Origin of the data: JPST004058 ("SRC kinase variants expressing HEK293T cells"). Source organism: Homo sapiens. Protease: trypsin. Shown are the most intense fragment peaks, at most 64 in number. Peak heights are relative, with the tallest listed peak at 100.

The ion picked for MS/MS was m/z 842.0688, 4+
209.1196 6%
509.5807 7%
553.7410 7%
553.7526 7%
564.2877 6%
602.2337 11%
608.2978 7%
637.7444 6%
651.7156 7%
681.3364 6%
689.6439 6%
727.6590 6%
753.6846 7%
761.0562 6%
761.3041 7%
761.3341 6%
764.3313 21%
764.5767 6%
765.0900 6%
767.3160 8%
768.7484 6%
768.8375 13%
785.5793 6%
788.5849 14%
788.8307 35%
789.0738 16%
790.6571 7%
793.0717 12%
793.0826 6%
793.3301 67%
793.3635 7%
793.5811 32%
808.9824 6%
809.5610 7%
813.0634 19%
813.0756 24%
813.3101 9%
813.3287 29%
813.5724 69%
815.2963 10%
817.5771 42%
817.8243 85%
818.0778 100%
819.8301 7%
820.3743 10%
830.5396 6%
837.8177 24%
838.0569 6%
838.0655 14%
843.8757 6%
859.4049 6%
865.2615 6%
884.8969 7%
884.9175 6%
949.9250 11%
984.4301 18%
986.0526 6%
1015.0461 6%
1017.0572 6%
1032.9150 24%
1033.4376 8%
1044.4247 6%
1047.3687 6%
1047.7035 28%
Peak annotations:
precursor-H3PO4 4+ 2nd isotope: 818.0778
precursor-H3PO4 4+ isotope: 817.8243
precursor-H3PO4 4+: 817.5771
precursor-NH3 4+: 837.8177
y16 2+: 1032.9150
precursor-NH3 4+ isotope: 838.0655
b10-H3PO4 2+: 602.2337
y13 2+: 820.3743
b6: 767.3160
y14 2+: 884.8969
y9 2+: 564.2877
y24 3+: 1047.3687
y11 2+: 681.3364
Ranked matches:
* KPHDC[Carbamidomethyl]ES[Phospho]S[Phospho]TVS[Phospho]EEDYFSSHRDELQSR (0.35)
* KPHDC[Carbamidomethyl]ES[Phospho]ST[Phospho]VS[Phospho]EEDYFSSHRDELQSR (0.10)
* KPHDC[Carbamidomethyl]ESS[Phospho]T[Phospho]VS[Phospho]EEDYFSSHRDELQSR (0.10)
Too few site-determining ions to place the modification firmly.